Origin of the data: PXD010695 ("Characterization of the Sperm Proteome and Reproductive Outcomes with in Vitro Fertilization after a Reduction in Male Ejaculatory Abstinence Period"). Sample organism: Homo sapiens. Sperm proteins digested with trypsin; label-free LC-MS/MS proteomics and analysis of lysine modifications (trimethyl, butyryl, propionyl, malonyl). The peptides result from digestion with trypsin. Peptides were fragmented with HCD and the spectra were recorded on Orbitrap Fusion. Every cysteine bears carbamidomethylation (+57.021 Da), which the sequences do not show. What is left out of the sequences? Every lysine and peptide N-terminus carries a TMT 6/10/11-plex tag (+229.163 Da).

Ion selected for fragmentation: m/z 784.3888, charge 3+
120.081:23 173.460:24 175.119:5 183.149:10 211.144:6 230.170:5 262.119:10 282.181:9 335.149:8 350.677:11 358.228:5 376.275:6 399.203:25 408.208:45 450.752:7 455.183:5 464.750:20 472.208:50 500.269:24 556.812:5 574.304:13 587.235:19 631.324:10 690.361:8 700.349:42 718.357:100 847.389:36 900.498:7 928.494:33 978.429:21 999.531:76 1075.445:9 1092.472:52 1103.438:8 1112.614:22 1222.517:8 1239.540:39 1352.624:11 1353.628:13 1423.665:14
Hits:
1) QTDGSPIALFNMFIDHCR, 0.99
Modified residues: only the fixed ones
Calculated monoisotopic mass: 2350.1401 Da
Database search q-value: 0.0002
Protein: Dynein axonemal heavy chain 7 (DNAH7, Q8WXX0)
Location: 2449-2466
Residues the ladder does not order: T2-D3, P6-I7, F13-I14
Ions assigned: 120.08 is imm. F, 175.12 is y1, 183.15 is int(PI-CO), 211.14 is int(PI), 230.17 is intact tag, 262.12 is int(FN), 282.18 is int(PIA), 335.15 is y2, 358.23 is b1, 455.18 is y3-NH3, 472.21 is y3, 574.30 is b3, 587.24 is y4, 631.32 is b4, 690.36 is a5, 700.35 is b5-H2O, 718.36 is b5, 847.39 is y6, 900.50 is a7, 928.49 is b7, 978.43 is y7, 999.53 is b8, 1075.45 is y8-NH3, 1092.47 is y8, 1112.61 is b9, 1222.52 is y9-NH3, 1239.54 is y9, 1352.62 is y10, 1353.63 is y10+i, 1423.67 is y11